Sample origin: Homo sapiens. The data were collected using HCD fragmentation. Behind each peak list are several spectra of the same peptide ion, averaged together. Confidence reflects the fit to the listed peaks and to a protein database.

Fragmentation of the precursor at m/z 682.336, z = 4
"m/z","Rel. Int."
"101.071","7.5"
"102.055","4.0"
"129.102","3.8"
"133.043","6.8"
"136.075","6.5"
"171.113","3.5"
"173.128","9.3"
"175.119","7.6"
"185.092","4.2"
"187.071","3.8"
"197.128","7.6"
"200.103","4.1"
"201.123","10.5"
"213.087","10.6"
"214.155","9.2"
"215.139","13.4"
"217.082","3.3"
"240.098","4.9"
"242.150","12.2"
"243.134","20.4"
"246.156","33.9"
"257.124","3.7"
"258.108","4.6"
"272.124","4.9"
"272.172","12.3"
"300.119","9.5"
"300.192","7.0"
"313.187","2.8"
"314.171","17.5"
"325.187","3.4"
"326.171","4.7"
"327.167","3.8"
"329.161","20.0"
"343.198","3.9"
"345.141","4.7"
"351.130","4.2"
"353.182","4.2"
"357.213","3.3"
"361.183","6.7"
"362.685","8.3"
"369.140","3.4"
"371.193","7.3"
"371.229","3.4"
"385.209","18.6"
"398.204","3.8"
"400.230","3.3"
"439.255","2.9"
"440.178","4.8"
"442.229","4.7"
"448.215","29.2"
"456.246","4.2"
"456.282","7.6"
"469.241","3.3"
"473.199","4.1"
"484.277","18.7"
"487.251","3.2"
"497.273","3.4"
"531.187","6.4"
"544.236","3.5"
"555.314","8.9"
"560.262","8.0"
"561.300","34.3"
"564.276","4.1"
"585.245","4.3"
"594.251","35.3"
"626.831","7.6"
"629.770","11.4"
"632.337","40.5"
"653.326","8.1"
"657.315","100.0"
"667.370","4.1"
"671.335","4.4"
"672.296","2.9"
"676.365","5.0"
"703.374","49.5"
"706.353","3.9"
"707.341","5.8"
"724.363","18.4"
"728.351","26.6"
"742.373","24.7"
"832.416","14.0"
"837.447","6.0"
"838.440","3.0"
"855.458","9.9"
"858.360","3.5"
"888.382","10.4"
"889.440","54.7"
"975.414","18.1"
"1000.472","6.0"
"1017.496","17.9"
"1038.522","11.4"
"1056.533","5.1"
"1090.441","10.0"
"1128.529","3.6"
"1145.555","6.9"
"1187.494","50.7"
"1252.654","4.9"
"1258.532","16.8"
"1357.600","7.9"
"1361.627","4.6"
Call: QITSGPSAIGGSITVVAPDSC[+57.0215]APC[+57.0215]QPR
Confidence in the match: near certain, 99%
Alternatives: none found
Modified residues: carbamidomethylation on C21 and carbamidomethylation on C24
Chemical formula: C113H188N34O40S2
Monoisotopic mass: 2725.3163 Da
Intensity explained: 52%
Bonds covered: 19 of 26
Protein: Keratin, type II cuticular Hb5 (KRT85, P78386)
Position in protein: 466-492
Organism: Homo sapiens
Stretches of unproven order: Q1-I2, S4-G5, P6-S7, G10-S12, I13-V15
Labelled peaks:
- 101.071: a1
- 133.043: immonium C(cam)
- 171.113: int(IG)
- 173.128: int(SI-CO)
- 175.119: y1
- 185.092: int(PS)
- 197.128: int(IT-H2O)
- 201.123: int(SI)
- 213.087: int(PD)
- 214.155: a2
- 215.139: int(IT)
- 242.150: b2
- 272.124: y4-NH3^2
- 272.172: y2
- 300.119: int(PDS)
- 300.192: int(TVV)
- 325.187: b3-H2O
- 326.171: b3-NH3
- 329.161: y5^2
- 343.198: b3
- 371.229: int(TVVA)
- 400.230: y3
- 469.241: b5-H2O
- 487.251: b5
- 531.187: int(PDSC[+57.0215]A)
- 560.262: y4
- 585.245: y10-H2O^2
- 594.251: y10^2
- 629.770: y11^2
- 653.326: b7-H2O
- 657.315: y5
- 671.335: b7
- 724.363: b8-H2O
- 728.351: y6
- 742.373: b8
- 837.447: b9-H2O
- 838.440: b9-H2O 13C
- 855.458: b9
- 888.382: y7
- 975.414: y8
- 1038.522: b12-H2O
- 1056.533: b12
- 1090.441: y9
- 1187.494: y10
- 1252.654: b14-H2O
- 1258.532: y11
- 1357.600: y12